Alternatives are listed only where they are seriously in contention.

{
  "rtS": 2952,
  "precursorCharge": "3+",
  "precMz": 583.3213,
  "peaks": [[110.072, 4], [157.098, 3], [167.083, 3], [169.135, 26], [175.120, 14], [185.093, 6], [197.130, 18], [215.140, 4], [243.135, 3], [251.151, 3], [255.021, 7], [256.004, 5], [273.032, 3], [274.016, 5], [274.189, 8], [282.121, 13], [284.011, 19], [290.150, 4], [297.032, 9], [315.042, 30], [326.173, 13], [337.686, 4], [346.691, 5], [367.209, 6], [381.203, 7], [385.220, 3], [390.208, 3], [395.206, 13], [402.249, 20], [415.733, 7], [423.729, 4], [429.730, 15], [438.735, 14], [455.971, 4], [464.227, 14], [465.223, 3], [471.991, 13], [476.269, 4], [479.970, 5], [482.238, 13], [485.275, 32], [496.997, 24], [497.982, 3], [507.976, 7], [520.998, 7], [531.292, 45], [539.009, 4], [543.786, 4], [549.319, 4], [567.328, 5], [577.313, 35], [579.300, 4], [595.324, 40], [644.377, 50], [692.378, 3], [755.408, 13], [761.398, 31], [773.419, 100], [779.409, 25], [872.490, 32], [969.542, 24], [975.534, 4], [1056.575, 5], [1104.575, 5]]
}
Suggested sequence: GSHLSLPSPVELEQVR
Match confidence: almost certain
Chemical formula: C76H126N22O25
Calculated mass: 1746.9264 Da
Precursor mass error: +8.9 ppm
Species: Homo sapiens
Precursor neutral mass: 1746.942 Da
Stretches of unproven order: G1-H3
Fragment matches: 175.120 (y1), 274.189 (y2), 402.249 (y3), 531.292 (y4), 644.377 (y5), 773.419 (y6), 872.490 (y7), 969.542 (y8), 485.275 (y8 2+), 1056.575 (y9), 577.313 (y10 2+), 282.121 (b3), 395.206 (b4), 482.238 (b5), 595.324 (b6), 692.378 (b7), 346.691 (b7 2+), 779.409 (b8), 390.208 (b8 2+), 438.735 (b9 2+), 975.534 (b10), 1104.575 (b11), 385.220 (y3-NH3), 755.408 (y6-H2O), 476.269 (y8-H2O 2+), 464.227 (b5-H2O), 337.686 (b7-H2O 2+), 761.398 (b8-H2O), 381.203 (b8-H2O 2+), 429.730 (b9-H2O 2+), 543.786 (b11-H2O 2+), 367.209 (a4), 567.328 (a6), 157.098 (internal PS-CO), 167.083 (internal PS-H2O), 169.135 (internal PV-CO), 185.093 (internal PS), 197.130 (internal PV), 215.140 (internal EL-CO), 243.135 (internal EL), 251.151 (internal HL), 326.173 (internal PVE), 110.072 (H immonium)

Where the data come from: The sample material stems from Homo sapiens. Precursors were fragmented using HCD.